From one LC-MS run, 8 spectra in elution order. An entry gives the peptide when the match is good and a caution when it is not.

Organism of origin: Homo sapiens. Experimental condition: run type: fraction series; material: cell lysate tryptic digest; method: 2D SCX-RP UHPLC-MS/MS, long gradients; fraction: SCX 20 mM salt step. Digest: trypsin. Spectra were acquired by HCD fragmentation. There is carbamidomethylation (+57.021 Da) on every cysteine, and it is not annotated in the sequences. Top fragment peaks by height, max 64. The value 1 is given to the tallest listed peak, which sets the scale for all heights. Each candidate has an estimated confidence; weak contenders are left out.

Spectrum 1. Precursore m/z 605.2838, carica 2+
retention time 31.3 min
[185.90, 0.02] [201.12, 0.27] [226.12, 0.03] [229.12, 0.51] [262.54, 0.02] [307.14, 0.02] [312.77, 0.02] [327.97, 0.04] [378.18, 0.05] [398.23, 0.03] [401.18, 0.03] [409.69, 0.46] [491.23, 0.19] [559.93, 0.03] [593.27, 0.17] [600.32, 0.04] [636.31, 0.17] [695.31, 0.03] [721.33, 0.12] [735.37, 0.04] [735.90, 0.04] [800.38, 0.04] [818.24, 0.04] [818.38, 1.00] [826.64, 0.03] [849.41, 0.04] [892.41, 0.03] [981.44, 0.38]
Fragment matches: a2 201.12; internal PQ 226.12; b2 229.12; y2 307.14; y3 378.18; y7-NH3^2 401.18; y7^2 409.69; y8^2 491.23; y5 593.27; y6 721.33; y7-H2O 800.38; y7 818.38; y8 981.44
Assignment: VQ(deam)YPQSQACK
Confidence: almost certain, 99%
Precursor mass error: +2.9 ppm | Backbone bonds with an ion: 6 of 9

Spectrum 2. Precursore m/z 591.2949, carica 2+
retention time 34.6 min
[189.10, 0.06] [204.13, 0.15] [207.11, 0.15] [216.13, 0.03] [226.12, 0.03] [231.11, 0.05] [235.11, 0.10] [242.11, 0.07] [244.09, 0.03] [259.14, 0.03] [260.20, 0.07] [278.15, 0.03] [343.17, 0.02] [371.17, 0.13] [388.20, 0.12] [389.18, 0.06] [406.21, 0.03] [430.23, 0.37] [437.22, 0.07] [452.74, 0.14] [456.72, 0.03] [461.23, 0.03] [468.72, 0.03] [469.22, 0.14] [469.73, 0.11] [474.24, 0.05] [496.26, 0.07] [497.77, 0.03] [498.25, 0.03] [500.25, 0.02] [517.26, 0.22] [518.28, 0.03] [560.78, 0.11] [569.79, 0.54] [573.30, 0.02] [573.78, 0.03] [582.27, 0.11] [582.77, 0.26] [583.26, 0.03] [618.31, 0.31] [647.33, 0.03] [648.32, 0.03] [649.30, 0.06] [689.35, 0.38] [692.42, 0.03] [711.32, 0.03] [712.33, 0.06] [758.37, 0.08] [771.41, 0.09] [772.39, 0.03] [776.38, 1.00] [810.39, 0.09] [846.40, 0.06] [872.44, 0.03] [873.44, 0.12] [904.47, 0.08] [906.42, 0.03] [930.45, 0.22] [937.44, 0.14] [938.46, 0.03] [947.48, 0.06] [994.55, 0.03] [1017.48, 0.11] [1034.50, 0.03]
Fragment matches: y2 204.13; internal SK 216.13; b3-H2O 388.20; b3-NH3 389.18; b3 406.21; y4 430.23; y9^2 452.74; y10^2 496.26; y5 517.26; prec-NH3^2 582.77; y6 618.31; y7 689.35; y8-H2O 758.37; y8 776.38; y9 904.47
Assignment: (carb)-FSKSATSPEGK
Confidence: more likely than not, 65%
Alternatives: FSK(carb)SATSPEGK (less likely, 30%)

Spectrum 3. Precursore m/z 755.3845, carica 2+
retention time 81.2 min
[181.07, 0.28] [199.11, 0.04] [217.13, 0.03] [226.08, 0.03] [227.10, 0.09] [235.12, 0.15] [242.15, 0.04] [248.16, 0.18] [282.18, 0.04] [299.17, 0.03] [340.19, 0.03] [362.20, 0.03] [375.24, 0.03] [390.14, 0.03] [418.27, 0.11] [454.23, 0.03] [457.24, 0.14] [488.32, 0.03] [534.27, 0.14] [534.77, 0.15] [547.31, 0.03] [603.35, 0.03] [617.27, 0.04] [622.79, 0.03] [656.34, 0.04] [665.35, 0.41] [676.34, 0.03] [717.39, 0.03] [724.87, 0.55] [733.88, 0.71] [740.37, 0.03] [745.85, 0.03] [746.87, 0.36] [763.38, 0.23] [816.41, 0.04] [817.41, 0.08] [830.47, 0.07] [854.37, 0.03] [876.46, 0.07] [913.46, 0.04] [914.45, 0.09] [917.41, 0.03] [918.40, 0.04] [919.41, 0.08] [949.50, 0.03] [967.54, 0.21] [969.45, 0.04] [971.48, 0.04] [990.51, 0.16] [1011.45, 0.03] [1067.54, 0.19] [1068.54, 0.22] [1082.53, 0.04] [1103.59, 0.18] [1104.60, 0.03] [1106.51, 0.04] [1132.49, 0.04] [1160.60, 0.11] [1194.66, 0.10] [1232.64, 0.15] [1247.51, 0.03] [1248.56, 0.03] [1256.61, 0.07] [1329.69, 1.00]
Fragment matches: b1 181.07; internal PE-CO 199.11; internal PE 227.10; y2 248.16; internal PEL 340.19; y4 418.27; internal PELN 454.23; y5 547.31; b5-NH3 617.27; b11-H2O^2 622.79; y12-H2O^2 656.34; y12^2 665.35; y6 676.34; prec-NH3^2 746.87; y7 763.38; b7-H2O 816.41; y8 876.46; y9 990.51; y10 1103.59; b10-NH3 1132.49; y11 1232.64; y12 1329.69
Assignment: (carb)-HPELNISEEGITK
Confidence: almost certain, 99%
Precursor mass error: +4.9 ppm | Backbone bonds with an ion: 10 of 12

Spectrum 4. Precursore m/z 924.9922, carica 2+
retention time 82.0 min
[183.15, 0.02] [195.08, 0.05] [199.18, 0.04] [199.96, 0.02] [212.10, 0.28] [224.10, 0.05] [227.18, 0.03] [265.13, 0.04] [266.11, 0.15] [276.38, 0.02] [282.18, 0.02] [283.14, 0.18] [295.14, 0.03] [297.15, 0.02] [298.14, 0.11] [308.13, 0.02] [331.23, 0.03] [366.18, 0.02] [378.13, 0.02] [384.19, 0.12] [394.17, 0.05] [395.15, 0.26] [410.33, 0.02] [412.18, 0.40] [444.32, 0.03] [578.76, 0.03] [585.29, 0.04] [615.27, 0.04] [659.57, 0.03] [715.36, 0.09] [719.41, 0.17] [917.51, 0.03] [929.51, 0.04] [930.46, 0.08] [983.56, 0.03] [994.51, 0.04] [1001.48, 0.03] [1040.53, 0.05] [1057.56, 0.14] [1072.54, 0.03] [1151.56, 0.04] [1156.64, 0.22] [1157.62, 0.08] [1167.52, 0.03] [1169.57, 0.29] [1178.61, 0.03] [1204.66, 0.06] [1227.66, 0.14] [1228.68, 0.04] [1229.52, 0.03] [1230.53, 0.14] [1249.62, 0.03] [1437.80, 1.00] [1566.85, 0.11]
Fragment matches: b2-NH3 195.08; b2 212.10; b3-H2O 265.13; b3-NH3 266.11; internal PIA 282.18; b3 283.14; internal PAE 298.14; y3 331.23; a4 384.19; b4-H2O 394.17; b4-NH3 395.15; b4 412.18; y4 444.32; y13^2 719.41; y8 929.51; y9-NH3 1040.53; y9 1057.56; y10 1156.64; y11 1227.66; y13 1437.80; y14 1566.85
Assignment: NPAEPIAVQNN(deam)QQLALK
Confidence: less likely, 25%
Alternatives: NPAEPIAVQNNQQ(deam)LALK (less likely, 25%); NPAEPIAVQNNQ(deam)QLALK (less likely, 25%); NPAEPIAVQN(deam)NQQLALK (less likely, 20%)

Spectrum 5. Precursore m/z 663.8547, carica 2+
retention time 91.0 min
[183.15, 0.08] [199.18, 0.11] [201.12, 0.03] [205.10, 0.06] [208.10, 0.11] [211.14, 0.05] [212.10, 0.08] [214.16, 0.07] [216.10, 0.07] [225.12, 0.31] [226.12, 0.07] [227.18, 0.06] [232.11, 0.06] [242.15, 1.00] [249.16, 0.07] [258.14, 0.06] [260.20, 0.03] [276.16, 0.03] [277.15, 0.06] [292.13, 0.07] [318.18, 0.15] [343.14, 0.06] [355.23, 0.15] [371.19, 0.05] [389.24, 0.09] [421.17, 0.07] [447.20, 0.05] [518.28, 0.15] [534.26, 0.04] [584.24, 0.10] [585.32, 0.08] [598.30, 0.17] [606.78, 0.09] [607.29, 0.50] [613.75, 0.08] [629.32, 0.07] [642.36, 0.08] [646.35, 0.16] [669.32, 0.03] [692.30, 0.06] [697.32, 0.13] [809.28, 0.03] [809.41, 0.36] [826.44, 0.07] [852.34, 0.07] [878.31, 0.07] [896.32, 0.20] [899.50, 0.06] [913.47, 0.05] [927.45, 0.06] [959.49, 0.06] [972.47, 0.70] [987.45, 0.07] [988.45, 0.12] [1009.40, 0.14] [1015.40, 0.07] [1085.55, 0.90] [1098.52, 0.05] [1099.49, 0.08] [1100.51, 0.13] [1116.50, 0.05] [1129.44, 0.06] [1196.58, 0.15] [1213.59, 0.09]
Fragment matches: a2 214.16; b2-NH3 225.12; b2 242.15; internal IY-CO 249.16; y2-H2O 258.14; y2 276.16; internal IY 277.15; internal YQ 292.13; b3 355.23; internal QEL 371.19; y3 389.24; internal YQE 421.17; y4 518.28; internal YYQE 584.24; y9-H2O^2 598.30; y5-NH3 629.32; y5 646.35; b6 809.41; y7 972.47; y8 1085.55; y9-NH3 1196.58; y9 1213.59
Assignment: LQIYYQELEK
Confidence: almost certain, 99%
Precursor mass error: +6.1 ppm | Backbone bonds with an ion: 7 of 9

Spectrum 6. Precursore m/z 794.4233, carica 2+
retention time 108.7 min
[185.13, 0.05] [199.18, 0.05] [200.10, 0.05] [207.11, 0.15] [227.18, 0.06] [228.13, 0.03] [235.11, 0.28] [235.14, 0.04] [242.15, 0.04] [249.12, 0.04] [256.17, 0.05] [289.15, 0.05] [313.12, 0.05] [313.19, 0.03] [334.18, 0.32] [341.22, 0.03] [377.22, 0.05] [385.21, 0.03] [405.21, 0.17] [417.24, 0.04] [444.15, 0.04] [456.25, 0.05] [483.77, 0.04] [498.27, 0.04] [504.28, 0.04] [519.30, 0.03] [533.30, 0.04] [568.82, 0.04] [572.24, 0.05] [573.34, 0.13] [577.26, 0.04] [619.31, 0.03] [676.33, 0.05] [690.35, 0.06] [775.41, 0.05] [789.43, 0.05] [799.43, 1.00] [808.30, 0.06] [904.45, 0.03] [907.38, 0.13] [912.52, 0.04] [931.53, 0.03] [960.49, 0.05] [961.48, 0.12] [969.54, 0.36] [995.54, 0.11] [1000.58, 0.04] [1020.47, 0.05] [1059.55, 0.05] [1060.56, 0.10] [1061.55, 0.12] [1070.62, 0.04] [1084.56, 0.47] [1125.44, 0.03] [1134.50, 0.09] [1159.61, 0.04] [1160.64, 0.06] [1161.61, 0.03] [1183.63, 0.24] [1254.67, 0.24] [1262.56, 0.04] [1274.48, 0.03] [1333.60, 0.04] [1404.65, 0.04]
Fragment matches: a2 207.11; b2 235.11; b3 334.18; a4 377.22; internal VAVD 385.21; b4 405.21; y3 417.24; b5 504.28; y5 573.34; b6 619.31; b7 676.33; y7 799.43; y8 912.52; y9 969.54; y10 1084.56; y11 1183.63; y12 1254.67
Assignment: AYVAVDGIPQ(deam)GVLER
Confidence: almost certain, 99%
Precursor mass error: +1.0 ppm | Backbone bonds with an ion: 9 of 14

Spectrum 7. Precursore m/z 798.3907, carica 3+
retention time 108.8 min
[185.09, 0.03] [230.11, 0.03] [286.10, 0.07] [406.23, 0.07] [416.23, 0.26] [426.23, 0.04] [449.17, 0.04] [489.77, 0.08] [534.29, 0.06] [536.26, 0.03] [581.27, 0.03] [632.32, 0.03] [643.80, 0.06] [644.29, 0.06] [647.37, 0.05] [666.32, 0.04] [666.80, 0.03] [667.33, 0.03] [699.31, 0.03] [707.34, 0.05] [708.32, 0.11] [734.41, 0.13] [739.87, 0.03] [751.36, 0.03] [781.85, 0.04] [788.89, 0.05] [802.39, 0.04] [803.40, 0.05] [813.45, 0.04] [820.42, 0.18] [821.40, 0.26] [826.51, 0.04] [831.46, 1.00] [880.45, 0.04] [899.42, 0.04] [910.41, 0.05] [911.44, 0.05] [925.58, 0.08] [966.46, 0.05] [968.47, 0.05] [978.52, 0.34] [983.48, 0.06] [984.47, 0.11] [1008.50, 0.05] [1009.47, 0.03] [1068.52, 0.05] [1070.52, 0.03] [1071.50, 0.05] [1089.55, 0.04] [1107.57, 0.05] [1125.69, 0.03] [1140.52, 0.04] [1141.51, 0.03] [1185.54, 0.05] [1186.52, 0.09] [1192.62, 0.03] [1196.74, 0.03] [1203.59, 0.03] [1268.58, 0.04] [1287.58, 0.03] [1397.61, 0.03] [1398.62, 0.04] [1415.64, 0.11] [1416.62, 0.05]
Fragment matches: internal PS 185.09; y4 406.23; y8^2 416.23; internal PSLQ 426.23; y9^2 489.77; y5 534.29; y6 647.37; b7 707.34; y7 734.41; b8-NH3 803.40; y8-H2O 813.45; b8 820.42; y8 831.46; y16-H2O^2 899.42; b9-NH3 966.46; y9 978.52; b9 983.48; b10 1070.52; y10-H2O 1089.55; y10 1107.57; b11 1185.54; b12-H2O 1268.58; b13-H2O 1397.61; b13-NH3 1398.62; b13 1415.64
Assignment: TPQGPPEIYSDTQ(deam)FPSLQSTAK
Confidence: more likely than not, 65%
Alternatives: TPQ(deam)GPPEIYSDTQFPSLQSTAK (less likely, 30%)

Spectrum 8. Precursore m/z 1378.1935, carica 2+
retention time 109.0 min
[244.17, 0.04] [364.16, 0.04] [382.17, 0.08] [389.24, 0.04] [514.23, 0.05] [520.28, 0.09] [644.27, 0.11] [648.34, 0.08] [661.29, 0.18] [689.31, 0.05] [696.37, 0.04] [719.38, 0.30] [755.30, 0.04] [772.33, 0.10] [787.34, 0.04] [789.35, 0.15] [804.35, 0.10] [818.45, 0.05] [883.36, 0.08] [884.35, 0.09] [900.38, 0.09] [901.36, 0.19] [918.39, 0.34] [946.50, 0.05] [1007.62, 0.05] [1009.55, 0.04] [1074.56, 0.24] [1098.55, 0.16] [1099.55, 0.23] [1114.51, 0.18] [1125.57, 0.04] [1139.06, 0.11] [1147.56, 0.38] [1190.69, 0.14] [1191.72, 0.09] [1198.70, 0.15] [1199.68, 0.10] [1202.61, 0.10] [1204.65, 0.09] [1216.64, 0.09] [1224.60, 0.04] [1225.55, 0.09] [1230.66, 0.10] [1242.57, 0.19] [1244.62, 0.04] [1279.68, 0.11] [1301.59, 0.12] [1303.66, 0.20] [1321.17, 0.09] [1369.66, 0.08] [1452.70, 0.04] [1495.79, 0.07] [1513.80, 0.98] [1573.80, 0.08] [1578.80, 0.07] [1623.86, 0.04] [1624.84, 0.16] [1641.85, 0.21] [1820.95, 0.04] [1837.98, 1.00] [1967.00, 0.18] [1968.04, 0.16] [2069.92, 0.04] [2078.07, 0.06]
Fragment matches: b4-H2O 382.17; y3 389.24; b5 514.23; y4 520.28; b6-NH3 644.27; y5 648.34; b6 661.29; internal PLTQQQ 696.37; y6 719.38; b7-NH3 772.33; b7 789.35; y7 818.45; b8-H2O 900.38; b8-NH3 901.36; b8 918.39; y8 946.50; y9 1074.56; b10 1114.51; y10 1202.61; b11-NH3 1225.55; b11 1242.57; y11 1303.66; y23^2 1321.17; prec-NH3^2 1369.66; b13 1452.70; y13-H2O 1495.79; y13 1513.80; y14-H2O 1623.86; y14-NH3 1624.84; y14 1641.85; y16-NH3 1820.95; y16 1837.98; y17 1967.00; y18-NH3 2078.07
Assignment: NPSTNFQEPVQPLTQQQVAQMQ(deam)LK
Confidence: almost certain, 98%
Precursor mass error: +2.8 ppm | Backbone bonds with an ion: 16 of 23